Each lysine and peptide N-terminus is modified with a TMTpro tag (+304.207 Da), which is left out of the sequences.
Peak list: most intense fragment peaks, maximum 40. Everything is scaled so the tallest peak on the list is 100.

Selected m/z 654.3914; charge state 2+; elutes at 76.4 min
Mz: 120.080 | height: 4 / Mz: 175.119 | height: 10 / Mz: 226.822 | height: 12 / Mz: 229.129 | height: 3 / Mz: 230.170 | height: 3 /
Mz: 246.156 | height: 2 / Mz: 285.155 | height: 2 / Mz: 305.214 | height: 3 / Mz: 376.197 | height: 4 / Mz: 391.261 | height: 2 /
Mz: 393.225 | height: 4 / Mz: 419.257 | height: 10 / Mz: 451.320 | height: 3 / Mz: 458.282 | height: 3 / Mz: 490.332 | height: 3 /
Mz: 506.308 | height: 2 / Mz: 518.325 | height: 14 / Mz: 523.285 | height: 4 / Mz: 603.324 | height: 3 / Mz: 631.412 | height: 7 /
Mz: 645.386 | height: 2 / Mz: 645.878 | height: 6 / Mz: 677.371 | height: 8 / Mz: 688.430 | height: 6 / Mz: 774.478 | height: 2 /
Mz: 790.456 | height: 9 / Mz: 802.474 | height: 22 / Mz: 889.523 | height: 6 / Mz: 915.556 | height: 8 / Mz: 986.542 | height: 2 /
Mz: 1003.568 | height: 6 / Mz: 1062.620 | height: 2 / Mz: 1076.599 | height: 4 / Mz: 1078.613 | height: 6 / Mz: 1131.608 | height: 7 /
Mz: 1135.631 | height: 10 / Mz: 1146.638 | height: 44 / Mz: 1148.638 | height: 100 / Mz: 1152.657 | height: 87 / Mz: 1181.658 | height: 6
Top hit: NVIGNIFAR, probability 0.99
Modified residues: only the fixed ones
Formula: C53[13C]7H99N15[15N]2O15
Precursor error: +0.0 ppm
Backbone bonds with an ion: 8 of 8
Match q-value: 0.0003
Measured neutral mass: 1306.768 Da
Explained peaks: imm F = 120.080, y1 = 175.119, y2-NH3 = 229.129, y2 = 246.156, int IGN = 285.155, intact tag = 305.214, y3-NH3 = 376.197, a1 = 391.261, y3 = 393.225, b1 = 419.257, a2 = 490.332, y4 = 506.308, b2 = 518.325, y5-NH3 = 603.324, b3 = 631.412, prec-H2O 2+ = 645.386, prec-NH3 2+ = 645.878, y6 = 677.371, b4 = 688.430, a5 = 774.478, y7 = 790.456, b5 = 802.474, y8 = 889.523, b6 = 915.556, b7 = 1062.620

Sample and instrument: Digestion was done with trypsin. The instrument used was Orbitrap Fusion Lumos.